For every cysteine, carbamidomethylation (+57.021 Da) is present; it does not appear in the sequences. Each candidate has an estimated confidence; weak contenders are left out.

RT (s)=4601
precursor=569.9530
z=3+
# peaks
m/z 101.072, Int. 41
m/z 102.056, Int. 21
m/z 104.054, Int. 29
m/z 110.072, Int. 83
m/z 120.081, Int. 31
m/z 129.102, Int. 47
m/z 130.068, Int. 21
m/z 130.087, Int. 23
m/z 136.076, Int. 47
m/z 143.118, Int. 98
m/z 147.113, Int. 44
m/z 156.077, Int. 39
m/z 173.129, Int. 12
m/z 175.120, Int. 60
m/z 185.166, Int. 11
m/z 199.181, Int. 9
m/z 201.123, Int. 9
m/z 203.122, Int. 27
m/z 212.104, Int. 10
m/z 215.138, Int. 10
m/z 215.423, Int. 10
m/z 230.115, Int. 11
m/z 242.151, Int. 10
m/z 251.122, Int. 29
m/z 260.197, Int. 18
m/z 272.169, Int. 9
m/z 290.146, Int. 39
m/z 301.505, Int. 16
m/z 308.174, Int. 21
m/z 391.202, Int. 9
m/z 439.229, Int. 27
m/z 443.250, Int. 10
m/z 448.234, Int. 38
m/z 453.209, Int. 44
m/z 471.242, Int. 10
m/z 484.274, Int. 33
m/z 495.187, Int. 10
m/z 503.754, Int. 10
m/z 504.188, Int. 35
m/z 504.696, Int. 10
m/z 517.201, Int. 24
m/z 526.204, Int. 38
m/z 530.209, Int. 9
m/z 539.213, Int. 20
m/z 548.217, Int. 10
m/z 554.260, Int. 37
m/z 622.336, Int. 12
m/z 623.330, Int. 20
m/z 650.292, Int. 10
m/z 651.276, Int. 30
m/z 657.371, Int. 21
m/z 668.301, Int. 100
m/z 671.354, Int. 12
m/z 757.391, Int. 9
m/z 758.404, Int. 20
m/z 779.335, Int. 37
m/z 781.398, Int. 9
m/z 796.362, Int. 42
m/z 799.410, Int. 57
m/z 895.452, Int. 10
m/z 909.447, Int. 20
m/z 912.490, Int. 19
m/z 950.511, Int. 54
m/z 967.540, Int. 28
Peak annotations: 175.120 (y1), 290.146 (y2), 453.209 (y3), 554.260 (y4), 668.301 (y5), 796.362 (y6), 909.447 (y7), 308.174 (b3), 471.242 (b4), 671.354 (b6), 799.410 (b7), 912.490 (b8), 650.292 (y5-18), 651.276 (y5-17), 779.335 (y6-17), 781.398 (b7-18), 391.202 (b7-18(2+)), 448.234 (b8-17(2+)), 143.118 (a2), 173.129 (internal VT-28), 201.123 (internal VT), 212.104 (internal TQ-18), 230.115 (internal TQ), 242.151 (internal QL), 101.072 (Imm-Q), 110.072 (Imm-H), 136.076 (Imm-Y)
Proposed peptides: {"LGHYVTQLQNTYDR": "near certain, 99%"}
Modified residues: none
Chemical formula: C75H114N22O24
Error: -0.3 ppm
Backbone bonds with an ion: 10 of 13
Residues the ladder does not order: L1-H3, V5-T6

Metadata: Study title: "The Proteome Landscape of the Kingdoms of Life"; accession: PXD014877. Recorded for this sample: organism: Gallus gallus; fraction: high-pH fraction 7. The enzyme used for digestion was trypsin. Fragmentation was carried out by HCD, with Q Exactive as the instrument.